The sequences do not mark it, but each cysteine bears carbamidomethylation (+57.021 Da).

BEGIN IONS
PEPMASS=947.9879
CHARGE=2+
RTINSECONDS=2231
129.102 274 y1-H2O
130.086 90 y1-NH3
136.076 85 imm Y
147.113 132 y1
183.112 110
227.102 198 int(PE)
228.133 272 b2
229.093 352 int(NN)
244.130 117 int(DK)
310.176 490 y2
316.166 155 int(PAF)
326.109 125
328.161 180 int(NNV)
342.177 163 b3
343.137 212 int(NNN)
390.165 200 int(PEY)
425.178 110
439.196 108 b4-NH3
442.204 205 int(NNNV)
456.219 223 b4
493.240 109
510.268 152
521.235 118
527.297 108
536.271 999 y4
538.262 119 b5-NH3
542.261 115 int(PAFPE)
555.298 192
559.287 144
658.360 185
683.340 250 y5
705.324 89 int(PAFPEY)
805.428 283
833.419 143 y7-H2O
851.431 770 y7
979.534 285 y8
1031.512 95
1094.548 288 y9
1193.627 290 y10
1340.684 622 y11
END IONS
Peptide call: INNNVFVDKPAFPEYK [99%]
PTMs: none; Elemental formula: C89H131N21O25; Precursor error: -0.7 ppm; Matched intensity: 81%; Bonds covered: 12 of 15; Measured neutral mass: 1893.961 Da; Order not fixed by the main ion series: I1-N2, P10-A11, P13-E14

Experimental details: Recorded for this sample: run type: standard. The experiment used HCD for fragmentation. These are synthetic peptides, not a digest.